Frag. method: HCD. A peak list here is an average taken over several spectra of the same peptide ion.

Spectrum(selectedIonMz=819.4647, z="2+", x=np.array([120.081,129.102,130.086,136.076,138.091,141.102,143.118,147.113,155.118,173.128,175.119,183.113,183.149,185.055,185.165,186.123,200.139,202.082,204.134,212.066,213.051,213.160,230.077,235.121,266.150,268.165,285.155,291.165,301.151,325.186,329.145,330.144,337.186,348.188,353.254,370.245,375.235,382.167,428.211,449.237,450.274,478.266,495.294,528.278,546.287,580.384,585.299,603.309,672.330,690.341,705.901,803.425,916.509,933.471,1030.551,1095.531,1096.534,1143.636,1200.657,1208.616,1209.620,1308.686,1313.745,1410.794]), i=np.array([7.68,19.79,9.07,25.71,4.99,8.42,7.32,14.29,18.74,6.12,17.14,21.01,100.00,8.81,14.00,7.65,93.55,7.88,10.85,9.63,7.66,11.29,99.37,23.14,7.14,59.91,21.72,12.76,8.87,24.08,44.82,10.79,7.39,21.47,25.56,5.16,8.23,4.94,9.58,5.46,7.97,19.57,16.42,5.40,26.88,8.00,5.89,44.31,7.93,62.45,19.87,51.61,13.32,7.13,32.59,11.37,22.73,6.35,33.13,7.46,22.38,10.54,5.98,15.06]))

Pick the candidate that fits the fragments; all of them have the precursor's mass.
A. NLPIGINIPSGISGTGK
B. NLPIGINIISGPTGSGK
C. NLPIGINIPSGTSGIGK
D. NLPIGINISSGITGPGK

The answer is NLPIGINIISGPTGSGK, option B. Matched b and y ions stand at 13 for A, 18 for B, 12 for C and 12 for D.

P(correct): 0.99
Marked peaks:
m/z 200.139: a2
m/z 690.341: y8
m/z 268.165: internal PIG
m/z 803.425: y9
m/z 603.309: y7
m/z 1200.657: y13
m/z 1030.551: y11
m/z 546.287: y6
m/z 325.186: b3
m/z 285.155: internal GIN
m/z 348.188: y4
m/z 705.901: y15++
m/z 129.102: y1-H2O
m/z 478.266: b5-NH3
m/z 495.294: b5
m/z 1410.794: y15
m/z 147.113: y1
m/z 916.509: y10
m/z 291.165: y3
m/z 204.134: y2
m/z 130.086: y1-NH3
m/z 672.330: y8-H2O
m/z 202.082: internal GSG
m/z 186.123: y2-H2O
m/z 1143.636: y12
m/z 1313.745: y14
m/z 585.299: y7-H2O
m/z 449.237: y5
m/z 528.278: y6-H2O